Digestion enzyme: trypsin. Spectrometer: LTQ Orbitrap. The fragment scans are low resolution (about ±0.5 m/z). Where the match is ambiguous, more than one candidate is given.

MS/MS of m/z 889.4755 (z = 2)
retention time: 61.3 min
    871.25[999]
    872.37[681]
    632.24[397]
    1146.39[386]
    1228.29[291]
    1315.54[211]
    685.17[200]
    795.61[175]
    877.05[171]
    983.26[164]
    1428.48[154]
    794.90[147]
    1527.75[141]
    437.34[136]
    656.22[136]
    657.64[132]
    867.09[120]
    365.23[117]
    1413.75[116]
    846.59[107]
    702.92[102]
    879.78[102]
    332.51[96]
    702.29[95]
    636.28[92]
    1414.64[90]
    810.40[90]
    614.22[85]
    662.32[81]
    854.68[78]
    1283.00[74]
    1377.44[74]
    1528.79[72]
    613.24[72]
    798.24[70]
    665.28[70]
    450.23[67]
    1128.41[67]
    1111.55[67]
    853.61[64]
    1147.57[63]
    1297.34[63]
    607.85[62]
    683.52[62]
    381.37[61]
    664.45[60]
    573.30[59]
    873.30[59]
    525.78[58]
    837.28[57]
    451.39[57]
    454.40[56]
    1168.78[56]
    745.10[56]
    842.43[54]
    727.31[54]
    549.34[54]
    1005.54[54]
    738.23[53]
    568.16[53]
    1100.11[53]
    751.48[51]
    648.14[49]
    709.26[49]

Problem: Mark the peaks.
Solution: 365.23 y3 +PSR(+6), 632.24 y6 +PGL, 795.61 y7 +Y, 1228.29 y12, 1315.54 y13 +S, 1428.48 y14 +L, 1527.75 y15 +V, 664.45 b7, 751.48 b8 +S, 983.26 b10 +TM, 1146.39 b11 +Y, 1413.75 b14 +PGL, 614.22 y6-H2O, 1128.41 b11-H2O, 636.28 a7, 1147.57 b11 iso1, 1414.64 b14 iso1, 1528.79 y15 iso1

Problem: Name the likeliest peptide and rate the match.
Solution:
1. HIVLSGGSTMYPGLPSR(+6) | firm

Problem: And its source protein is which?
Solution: Actin-related protein 2 (Actr2, P61161), residues 300 to 316.

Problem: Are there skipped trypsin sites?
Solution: None present.

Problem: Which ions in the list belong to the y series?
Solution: y3, y6, y7, y12, y13, y14 and y15.

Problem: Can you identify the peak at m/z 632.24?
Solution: It is y6 at m/z 632.24: the last 6 residues (PGLPSR), charge 1+.